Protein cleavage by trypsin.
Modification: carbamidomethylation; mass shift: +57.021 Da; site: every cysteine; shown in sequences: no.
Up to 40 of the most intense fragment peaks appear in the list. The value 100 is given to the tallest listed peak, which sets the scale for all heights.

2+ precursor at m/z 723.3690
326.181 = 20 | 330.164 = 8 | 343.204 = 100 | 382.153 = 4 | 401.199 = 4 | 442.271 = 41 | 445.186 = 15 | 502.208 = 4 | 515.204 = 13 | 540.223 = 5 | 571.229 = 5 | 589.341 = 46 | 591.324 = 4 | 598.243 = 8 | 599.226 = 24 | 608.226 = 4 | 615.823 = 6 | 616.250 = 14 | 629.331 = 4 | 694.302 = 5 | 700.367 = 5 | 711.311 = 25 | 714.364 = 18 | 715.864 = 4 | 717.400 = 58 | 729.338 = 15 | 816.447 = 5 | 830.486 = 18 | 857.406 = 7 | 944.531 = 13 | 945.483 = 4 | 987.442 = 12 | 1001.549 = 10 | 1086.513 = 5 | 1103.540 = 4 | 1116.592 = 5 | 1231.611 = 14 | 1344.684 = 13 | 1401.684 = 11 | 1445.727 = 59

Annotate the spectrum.
343.204 -> y3, 442.271 -> y4, 589.341 -> y5, 717.400 -> y6, 830.486 -> y7, 944.531 -> y8, 1001.549 -> y9, 1116.592 -> y10, 1231.611 -> y11, 1344.684 -> y12, 330.164 -> b3, 445.186 -> b4, 502.208 -> b5, 616.250 -> b6, 729.338 -> b7, 857.406 -> b8, 1103.540 -> b10, 326.181 -> y3-NH3, 700.367 -> y6-NH3, 598.243 -> b6-H2O, 599.226 -> b6-NH3, 987.442 -> b9-NH3, 1086.513 -> b10-NH3, 714.364 -> precursor-H2O++, 1445.727 -> precursor

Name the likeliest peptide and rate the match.
TLDDGNLQFVPAR
Match confidence: near certain

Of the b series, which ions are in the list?
b3, b4, b5, b6, b7, b8 and b10.